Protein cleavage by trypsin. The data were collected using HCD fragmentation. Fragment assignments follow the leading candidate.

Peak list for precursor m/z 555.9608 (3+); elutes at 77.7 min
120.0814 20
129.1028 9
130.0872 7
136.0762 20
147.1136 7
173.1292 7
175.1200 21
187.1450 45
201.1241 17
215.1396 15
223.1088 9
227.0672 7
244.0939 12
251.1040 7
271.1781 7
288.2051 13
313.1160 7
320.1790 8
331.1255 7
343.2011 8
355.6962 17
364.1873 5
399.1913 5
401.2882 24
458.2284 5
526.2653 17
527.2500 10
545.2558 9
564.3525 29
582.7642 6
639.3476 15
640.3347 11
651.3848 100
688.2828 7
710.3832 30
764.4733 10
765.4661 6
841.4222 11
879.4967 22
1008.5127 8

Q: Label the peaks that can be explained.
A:
- 136.08: immonium Y
- 173.13: int. SL-CO
- 175.12: y1
- 187.15: a2
- 201.12: int. SL
- 215.14: b2
- 223.11: int. SY-CO
- 244.09: int. QD
- 251.10: int. SY
- 271.18: y2-NH3
- 288.21: y2
- 313.12: int. QDS-H2O
- 331.13: int. QDS
- 343.20: b3
- 364.19: int. ISY
- 401.29: y3
- 458.23: b4
- 527.25: b5-H2O
- 545.26: b5
- 564.35: y4
- 640.33: b6-H2O
- 651.38: y5
- 764.47: y6
- 879.50: y7

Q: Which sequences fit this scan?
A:
#1 TIQDSLEDISYLLR	99%

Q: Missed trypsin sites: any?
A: None.

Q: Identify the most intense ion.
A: Ion y5 is the peak at m/z 651.3848: the last 5 residues (SYLLR), charge 1+.

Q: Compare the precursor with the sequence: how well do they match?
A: -0.9 ppm, based on a calculated m/z of 555.9613.